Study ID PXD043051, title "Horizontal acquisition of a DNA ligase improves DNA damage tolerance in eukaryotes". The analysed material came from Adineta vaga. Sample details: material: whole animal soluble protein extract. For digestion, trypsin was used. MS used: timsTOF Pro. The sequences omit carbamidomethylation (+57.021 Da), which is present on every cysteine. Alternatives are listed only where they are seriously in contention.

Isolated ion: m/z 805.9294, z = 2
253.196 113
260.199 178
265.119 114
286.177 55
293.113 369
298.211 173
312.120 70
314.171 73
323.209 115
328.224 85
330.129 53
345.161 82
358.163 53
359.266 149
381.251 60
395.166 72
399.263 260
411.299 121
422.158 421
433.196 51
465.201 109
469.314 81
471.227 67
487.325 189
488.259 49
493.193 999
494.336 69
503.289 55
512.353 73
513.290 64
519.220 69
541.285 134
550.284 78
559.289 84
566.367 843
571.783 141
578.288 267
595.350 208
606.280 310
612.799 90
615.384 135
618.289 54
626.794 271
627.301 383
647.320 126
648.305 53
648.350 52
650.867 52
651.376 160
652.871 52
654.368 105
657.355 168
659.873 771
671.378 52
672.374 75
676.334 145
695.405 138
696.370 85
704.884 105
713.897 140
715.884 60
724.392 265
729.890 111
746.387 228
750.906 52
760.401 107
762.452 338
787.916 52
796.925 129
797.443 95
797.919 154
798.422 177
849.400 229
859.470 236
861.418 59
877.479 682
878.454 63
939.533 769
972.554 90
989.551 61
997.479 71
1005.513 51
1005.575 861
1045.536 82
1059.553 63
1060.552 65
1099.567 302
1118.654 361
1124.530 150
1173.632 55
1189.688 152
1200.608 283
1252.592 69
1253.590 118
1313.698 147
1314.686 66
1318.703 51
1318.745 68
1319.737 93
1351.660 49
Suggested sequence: YEEAIKDFQQVLK
ID confidence: 99%
Mods: none; Chemical formula: C74H115N17O23; Matched intensity: 53%; Precursor neutral mass: 1609.844 Da
Fragment annotation: 493.193 -> b4 | 1005.575 -> y8 | 659.873 -> y11++ | 877.479 -> y7 | 422.158 -> b3 | 627.301 -> b10++ isotope | 293.113 -> b2 | 1118.654 -> y9 | 762.452 -> y6 | 606.280 -> b5 | 626.794 -> b10++ | 724.392 -> y12++ | 859.470 -> y7-H2O | 849.400 -> b7 | 595.350 -> y10++ | 487.325 -> y4 | 260.199 -> y2 | 1189.688 -> y10 | 1124.530 -> b9 | 359.266 -> y3 | 676.334 -> b11++ | 615.384 -> y5 | 796.925 -> precursor-H2O++ | 265.119 -> a2 | 465.201 -> a4 | 469.314 -> y4-H2O | 314.171 -> internal EAI | 312.120 -> internal EEA-H2O | 519.220 -> internal DFQQ | 1252.592 -> b10 | 1318.745 -> y11 | 715.884 -> y12-NH3++ | 503.289 -> y8++ | 618.289 -> b10-NH3++ | 330.129 -> internal EEA | 650.867 -> y11-H2O++ | 1351.660 -> b11